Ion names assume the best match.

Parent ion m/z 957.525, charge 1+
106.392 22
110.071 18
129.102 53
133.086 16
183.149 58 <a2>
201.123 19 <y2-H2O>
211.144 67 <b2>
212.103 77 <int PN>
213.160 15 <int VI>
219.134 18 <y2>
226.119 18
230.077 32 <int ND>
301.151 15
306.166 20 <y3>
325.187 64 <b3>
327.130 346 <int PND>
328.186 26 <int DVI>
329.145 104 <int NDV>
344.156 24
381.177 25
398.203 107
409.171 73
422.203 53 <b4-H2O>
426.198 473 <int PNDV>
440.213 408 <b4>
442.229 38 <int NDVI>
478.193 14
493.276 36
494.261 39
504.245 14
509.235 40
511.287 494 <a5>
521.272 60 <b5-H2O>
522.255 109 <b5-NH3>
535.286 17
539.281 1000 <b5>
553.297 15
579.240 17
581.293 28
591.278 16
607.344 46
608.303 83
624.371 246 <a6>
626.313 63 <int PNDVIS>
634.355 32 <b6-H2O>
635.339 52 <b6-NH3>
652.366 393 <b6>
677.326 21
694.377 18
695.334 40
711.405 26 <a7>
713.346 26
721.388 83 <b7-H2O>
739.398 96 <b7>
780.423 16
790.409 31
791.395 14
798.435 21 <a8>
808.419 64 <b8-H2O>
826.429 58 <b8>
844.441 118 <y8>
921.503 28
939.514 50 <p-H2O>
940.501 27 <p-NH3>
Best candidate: LPNDVISSL
Confidence in the match: high
Other candidates: nothing close
Modifications: none; Formula: C42H72N10O15; Theoretical neutral mass: 956.5179 Da; Explained intensity: 84%; Backbone bonds with an ion: 8 of 8; Species: Homo sapiens; Residues the ladder does not order: none

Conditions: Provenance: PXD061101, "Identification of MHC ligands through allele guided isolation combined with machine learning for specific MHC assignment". The sample was taken from Homo sapiens. Sample conditions: strain: LP-1; material: cell line MHC class I immunopeptides; extract: 35% acetonitrile C18 elution. Keep in mind that nobody digested this sample with a protease before measuring it. The measurements used Q Exactive as the mass spectrometer and HCD for fragmentation.